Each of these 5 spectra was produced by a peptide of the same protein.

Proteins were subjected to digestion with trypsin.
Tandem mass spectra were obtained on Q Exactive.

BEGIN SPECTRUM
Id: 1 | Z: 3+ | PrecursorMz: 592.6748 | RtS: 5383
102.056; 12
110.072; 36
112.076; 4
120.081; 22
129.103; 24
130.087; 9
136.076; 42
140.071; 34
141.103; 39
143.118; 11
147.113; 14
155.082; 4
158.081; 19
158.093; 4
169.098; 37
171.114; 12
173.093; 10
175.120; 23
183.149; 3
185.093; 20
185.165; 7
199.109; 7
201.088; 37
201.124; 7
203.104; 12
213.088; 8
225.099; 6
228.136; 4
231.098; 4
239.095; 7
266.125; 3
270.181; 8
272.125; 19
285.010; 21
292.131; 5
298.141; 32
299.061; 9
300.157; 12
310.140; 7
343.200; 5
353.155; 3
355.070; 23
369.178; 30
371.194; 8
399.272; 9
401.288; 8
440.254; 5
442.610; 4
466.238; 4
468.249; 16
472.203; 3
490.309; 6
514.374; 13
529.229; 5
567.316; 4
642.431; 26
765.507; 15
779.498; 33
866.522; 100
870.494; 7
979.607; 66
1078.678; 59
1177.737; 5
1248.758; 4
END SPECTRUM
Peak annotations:
y1 +R 175.12
y3 +LL 401.29
y4 +L 514.37
y5 +Q 642.43
y6 +H 779.50
y7 +S 866.52
y8 +I 979.61
y8²⁺ 490.31
y9 +V 1078.68
y10 +V 1177.74
b2 +ET 231.10
y1-NH3 158.09
b2-H2O 213.09
b3-H2O 310.14
a1 102.06
a2 203.10
a3 300.16
internal PA-CO 141.10
internal AV-CO 143.12
internal PA 169.10
internal AV 171.11
internal AE-CO 173.09
internal TP 199.11
internal AE 201.09
internal IS 201.12
internal SH 225.10
internal HQ 266.13
internal AVV 270.18
internal AEA 272.13
internal PAE 298.14
internal SHQ 353.16
internal PAEA 369.18
internal AEAV 371.19
internal PAEAV 468.25
internal PAEAVV 567.32
imm H 110.07
Best match: ETPAEAVVISHQLLLR
Match probability: 0.99
Close rivals: none

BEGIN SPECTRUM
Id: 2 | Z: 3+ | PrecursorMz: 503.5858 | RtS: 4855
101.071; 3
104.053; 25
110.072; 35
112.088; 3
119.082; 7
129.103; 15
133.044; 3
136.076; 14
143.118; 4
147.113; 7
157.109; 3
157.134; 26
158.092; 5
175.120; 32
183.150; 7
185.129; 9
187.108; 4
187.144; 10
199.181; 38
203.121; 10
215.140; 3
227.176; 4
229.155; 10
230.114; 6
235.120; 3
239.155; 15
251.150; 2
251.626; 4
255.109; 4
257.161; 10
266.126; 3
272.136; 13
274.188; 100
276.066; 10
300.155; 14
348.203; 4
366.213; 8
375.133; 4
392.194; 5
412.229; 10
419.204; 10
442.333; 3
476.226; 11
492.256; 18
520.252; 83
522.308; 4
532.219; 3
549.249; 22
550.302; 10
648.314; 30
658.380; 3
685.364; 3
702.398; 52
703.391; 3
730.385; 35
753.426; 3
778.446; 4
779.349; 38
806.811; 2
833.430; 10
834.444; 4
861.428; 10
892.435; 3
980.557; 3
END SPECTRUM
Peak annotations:
y1 +R 175.12
y2 +V 274.19
y4 +C[Carbamidomethyl]D 549.25
y5 +V 648.31
y6 +M 779.35
y7 +I 892.44
b2 +RD 272.14
b3 +F 419.20
b4 +T 520.25
b6 +PI 730.39
b7 +M 861.43
y1-H2O 157.11
y1-NH3 158.09
y2-NH3 257.16
y4-NH3 532.22
b2-NH3 255.11
b4-H2O²⁺ 251.63
b5-H2O²⁺ 300.16
a4 492.26
a6 702.40
a7 833.43
internal C[Carbamidomethyl]D 276.07
internal VC[Carbamidomethyl]D 375.13
imm M 104.05
imm R-NH3 112.09
imm C(cam) 133.04
Best match: RDFTPIMVC[Carbamidomethyl]DVR
Match probability: 0.99
Close rivals: none

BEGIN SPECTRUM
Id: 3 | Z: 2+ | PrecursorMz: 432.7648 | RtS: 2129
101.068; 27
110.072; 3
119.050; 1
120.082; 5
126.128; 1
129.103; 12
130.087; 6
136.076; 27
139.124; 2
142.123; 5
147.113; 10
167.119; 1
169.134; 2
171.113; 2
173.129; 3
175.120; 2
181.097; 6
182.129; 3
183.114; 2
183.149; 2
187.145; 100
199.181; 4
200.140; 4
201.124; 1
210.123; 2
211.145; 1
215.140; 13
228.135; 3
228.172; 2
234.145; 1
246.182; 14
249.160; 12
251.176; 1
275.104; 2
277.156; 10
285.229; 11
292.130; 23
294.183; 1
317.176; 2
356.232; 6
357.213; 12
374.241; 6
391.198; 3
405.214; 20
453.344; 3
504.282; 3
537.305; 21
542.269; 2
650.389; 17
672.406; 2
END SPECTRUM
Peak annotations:
y1 +K 147.11
y2 +V 246.18
y3 +Q 374.24
y4 +Y 537.31
y5 +I 650.39
b2 +TL 215.14
y1-H2O 129.10
y1-NH3 130.09
y2-H2O 228.17
y3-H2O 356.23
y3-NH3 357.21
a2 187.15
internal QV-CO 200.14
internal QV 228.14
internal IY-CO 249.16
internal IY 277.16
internal YQ 292.13
internal YQV 391.20
internal IYQ 405.21
internal IYQV 504.28
imm Y 136.08
Best match: TLIYQVK
Match probability: 0.99
Close rivals: none

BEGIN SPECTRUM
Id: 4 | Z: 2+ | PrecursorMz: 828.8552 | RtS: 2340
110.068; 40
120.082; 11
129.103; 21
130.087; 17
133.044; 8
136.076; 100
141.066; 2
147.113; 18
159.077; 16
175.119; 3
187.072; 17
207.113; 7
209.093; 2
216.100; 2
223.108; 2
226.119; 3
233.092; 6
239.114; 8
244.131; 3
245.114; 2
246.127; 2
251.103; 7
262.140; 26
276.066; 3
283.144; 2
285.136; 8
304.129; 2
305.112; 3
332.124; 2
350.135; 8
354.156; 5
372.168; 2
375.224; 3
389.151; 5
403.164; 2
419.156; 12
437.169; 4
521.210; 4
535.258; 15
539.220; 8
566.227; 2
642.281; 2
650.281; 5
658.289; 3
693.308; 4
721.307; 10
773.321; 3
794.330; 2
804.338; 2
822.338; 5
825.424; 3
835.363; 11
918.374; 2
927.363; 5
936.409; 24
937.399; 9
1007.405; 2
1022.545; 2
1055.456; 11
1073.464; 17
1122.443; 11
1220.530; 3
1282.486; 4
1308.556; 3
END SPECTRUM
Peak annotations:
y1 +K 147.11
y2 +D 262.14
y3 +L 375.22
y4 +C[Carbamidomethyl] 535.26
y5 +D 650.28
y7 +NA 835.36
y8 +T 936.41
y9 +H 1073.46
y10 +F 1220.53
b2 +DA 187.07
b3 +Y 350.14
b4 +S 437.17
b6 +FH 721.31
b7 +T 822.34
b9 +NA 1007.41
b10 +D 1122.44
b11 +C[Carbamidomethyl] 1282.49
y1-H2O 129.10
y1-NH3 130.09
y2-H2O 244.13
y2-NH3 245.11
y9-H2O 1055.46
b3-H2O 332.12
b4-H2O 419.16
b5-H2O 566.23
b7-H2O 804.34
b8-H2O 918.37
a2 159.08
internal TN 216.10
internal YS-CO 223.11
internal YS-H2O 233.09
internal HT 239.11
internal YS 251.10
internal DC[Carbamidomethyl] 276.07
internal FH 285.14
internal SFH-H2O 354.16
internal SFH 372.17
internal DC[Carbamidomethyl]L 389.15
imm H 110.07
imm F 120.08
imm C(cam) 133.04
imm Y 136.08
Best match: DAYSFHTNADC[Carbamidomethyl]LDK
Match probability: 0.99
Close rivals: none

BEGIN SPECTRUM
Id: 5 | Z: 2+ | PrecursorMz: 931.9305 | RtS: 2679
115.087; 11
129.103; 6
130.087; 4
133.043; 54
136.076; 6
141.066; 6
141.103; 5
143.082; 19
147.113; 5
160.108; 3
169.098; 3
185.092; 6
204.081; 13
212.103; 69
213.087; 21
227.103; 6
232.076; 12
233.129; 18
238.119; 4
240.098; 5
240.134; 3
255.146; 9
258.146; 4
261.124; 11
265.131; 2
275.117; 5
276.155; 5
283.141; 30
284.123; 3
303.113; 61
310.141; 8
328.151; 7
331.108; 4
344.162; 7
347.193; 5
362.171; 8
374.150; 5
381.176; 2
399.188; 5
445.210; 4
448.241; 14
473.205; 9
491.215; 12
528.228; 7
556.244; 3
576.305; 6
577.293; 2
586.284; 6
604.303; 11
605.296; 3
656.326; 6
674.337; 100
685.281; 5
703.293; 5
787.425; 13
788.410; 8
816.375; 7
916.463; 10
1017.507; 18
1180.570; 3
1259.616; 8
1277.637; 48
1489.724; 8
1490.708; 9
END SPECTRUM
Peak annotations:
y1 +K 147.11
y2 +E 276.16
y3 +A 347.19
y4 +T 448.24
y6 +PE 674.34
y7 +L 787.43
y8 +E 916.46
y9 +T 1017.51
y10 +Y 1180.57
y11 +P 1277.64
y13 +PD 1489.72
b2 +AA 143.08
b3 +C[Carbamidomethyl] 303.11
b4 +A 374.15
y1-H2O 129.10
y1-NH3 130.09
y2-H2O 258.15
y6-H2O 656.33
y11-H2O 1259.62
a2 115.09
a3 275.12
internal AP-CO 141.10
internal AP 169.10
internal PD-CO 185.09
internal AC[Carbamidomethyl]-CO 204.08
internal PD 213.09
internal PE 227.10
internal AC[Carbamidomethyl] 232.08
internal PY-CO 233.13
internal PY 261.12
internal APD 284.12
internal PDP 310.14
internal PET 328.15
internal PYT-H2O 344.16
internal PYT 362.17
internal APDP 381.18
internal PETA 399.19
internal PDPY 473.21
internal PYTE 491.22
internal PETAE 528.23
internal PYTEL 604.30
internal PDPYTE 703.29
imm C(cam) 133.04
imm Y 136.08
Best match: AAC[Carbamidomethyl]APDPYTELPETAEK
Match probability: 0.99
Close rivals: none

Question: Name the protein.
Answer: Proline--tRNA ligase (proS, A0AA87NRP9, Treponema medium).

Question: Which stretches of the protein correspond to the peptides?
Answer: ETPAEAVVISHQLLLR (13-28), DAYSFHTNADCLDK (159-172), AACAPDPYTELPETAEK (236-252), TLIYQVK (281-287), RDFTPIMVCDVR (380-391).

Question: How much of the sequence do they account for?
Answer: 66 of the 574 residues, or 11%.